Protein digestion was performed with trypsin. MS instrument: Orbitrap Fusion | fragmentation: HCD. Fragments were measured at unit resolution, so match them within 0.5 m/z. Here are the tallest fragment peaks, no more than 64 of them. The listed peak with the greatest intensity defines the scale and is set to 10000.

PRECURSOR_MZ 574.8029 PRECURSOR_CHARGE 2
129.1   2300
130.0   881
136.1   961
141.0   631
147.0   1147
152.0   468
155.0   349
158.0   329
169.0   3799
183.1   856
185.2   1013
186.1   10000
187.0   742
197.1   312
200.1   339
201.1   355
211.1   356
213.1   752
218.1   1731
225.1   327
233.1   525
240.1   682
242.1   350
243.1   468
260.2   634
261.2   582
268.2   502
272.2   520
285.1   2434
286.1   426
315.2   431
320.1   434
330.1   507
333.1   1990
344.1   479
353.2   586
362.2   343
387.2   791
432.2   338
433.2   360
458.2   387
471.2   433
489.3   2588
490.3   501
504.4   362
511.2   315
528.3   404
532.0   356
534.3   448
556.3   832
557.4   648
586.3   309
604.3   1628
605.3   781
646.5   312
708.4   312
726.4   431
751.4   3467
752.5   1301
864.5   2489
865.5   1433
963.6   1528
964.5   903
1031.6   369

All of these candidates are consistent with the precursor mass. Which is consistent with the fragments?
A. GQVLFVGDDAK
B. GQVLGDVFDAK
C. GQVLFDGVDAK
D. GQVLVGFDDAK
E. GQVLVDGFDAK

GQVLFDGVDAK, choice C. Matches (b and y ions) = 10 for A, 9 for B, 12 for C, 9 for D and 9 for E.

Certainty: high
Matched peaks:
129.1,y_1-H2O+
147.0,y_1+
158.0,a_2+
169.0,b_2-NH3+
186.1,b_2+
200.1,y_2-H2O+
201.1,y_2-NH3+
218.1,y_2+
268.2,b_3-NH3+
285.1,b_3+
315.2,y_3-H2O+
333.1,y_3+
432.2,y_4+
471.2,y_5-H2O+
489.3,y_5+
490.3,y_5+ isotope
528.3,b_5-NH3+
586.3,y_6-H2O+
604.3,y_6+
605.3,y_6+ isotope
751.4,y_7+
752.5,y_7+ isotope
864.5,y_8+
865.5,y_8+ isotope
963.6,y_9+
964.5,y_9+ isotope